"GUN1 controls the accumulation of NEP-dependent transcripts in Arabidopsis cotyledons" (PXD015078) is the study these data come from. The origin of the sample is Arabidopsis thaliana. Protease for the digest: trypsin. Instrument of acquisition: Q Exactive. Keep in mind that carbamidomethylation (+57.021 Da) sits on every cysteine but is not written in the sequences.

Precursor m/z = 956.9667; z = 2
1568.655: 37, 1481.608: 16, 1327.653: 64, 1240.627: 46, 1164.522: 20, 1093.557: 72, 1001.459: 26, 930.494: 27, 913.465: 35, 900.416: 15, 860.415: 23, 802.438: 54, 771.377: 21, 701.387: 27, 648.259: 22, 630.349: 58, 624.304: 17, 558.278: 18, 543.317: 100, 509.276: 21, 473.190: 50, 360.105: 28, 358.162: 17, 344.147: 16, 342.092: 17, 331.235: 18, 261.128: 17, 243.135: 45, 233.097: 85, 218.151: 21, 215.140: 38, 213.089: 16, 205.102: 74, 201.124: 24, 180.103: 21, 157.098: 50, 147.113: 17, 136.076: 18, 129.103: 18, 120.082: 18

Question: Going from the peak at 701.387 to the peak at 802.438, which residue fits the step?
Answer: Taking the difference yields 101.051, in agreement with threonine (T), residue mass 101.048.

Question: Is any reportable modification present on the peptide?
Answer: No reportable modification.

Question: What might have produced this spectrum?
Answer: LEDDLSFYQTASPDIAK 99%

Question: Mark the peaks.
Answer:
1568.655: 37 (?), 1481.608: 16 (?), 1327.653: 64 (y12), 1240.627: 46 (y11), 1164.522: 20 (?), 1093.557: 72 (y10), 1001.459: 26 (?), 930.494: 27 (y9), 913.465: 35 (y9-17), 900.416: 15 (y16^2), 860.415: 23 (?), 802.438: 54 (y8), 771.377: 21 (?), 701.387: 27 (y7), 648.259: 22 (?), 630.349: 58 (y6), 624.304: 17 (?), 558.278: 18 (?), 543.317: 100 (y5), 509.276: 21 (?), 473.190: 50 (b4), 360.105: 28 (internal-EDD), 358.162: 17 (b3), 344.147: 16 (internal-DDL), 342.092: 17 (internal-EDD-18), 331.235: 18 (y3), 261.128: 17 (?), 243.135: 45 (b2), 233.097: 85 (?), 218.151: 21 (y2), 215.140: 38 (a2), 213.089: 16 (internal-PD), 205.102: 74 (?), 201.124: 24 (y2-17), 180.103: 21 (?), 157.098: 50 (?), 147.113: 17 (y1), 136.076: 18 (Y immonium), 129.103: 18 (y1-18), 120.082: 18 (F immonium)